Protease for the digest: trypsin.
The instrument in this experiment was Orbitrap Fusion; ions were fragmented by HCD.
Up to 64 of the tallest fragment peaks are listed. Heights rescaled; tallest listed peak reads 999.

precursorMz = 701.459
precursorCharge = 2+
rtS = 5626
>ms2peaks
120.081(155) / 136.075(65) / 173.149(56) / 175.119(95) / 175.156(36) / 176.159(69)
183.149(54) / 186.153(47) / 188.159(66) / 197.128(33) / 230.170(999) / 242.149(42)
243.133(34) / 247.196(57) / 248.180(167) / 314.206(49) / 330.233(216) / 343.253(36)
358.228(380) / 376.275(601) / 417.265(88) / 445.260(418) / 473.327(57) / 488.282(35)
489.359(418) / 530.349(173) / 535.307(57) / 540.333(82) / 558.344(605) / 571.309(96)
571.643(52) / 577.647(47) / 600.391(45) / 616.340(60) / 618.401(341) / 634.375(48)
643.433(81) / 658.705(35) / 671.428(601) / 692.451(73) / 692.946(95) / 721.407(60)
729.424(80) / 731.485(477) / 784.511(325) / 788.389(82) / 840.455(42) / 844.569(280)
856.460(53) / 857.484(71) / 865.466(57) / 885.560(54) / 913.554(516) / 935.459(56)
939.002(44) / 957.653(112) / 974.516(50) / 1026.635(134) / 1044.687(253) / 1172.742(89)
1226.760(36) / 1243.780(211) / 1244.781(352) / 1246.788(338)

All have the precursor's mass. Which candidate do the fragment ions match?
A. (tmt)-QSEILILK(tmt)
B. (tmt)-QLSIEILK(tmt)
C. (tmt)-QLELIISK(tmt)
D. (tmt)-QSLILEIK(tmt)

Which one? D, (tmt)-QSLILEIK(tmt). Matched b and y fragment ions: 8 for A, 10 for B, 4 for C and 14 for D.

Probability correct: 99%
Marked peaks: 230.170 tag ion | 243.133 internal LE | 314.206 internal SLI | 330.233 a1 | 358.228 b1 | 376.275 y1 | 417.265 a2 | 445.260 b2 | 489.359 y2 | 530.349 a3 | 540.333 b3-H2O | 558.344 b3 | 600.391 y3-H2O | 618.401 y3 | 643.433 a4 | 671.428 b4 | 692.451 prec-H2O++ | 692.946 prec-NH3++ | 731.485 y4 | 784.511 b5 | 844.569 y5 | 885.560 a6 | 913.554 b6 | 957.653 y6 | 1026.635 b7 | 1044.687 y7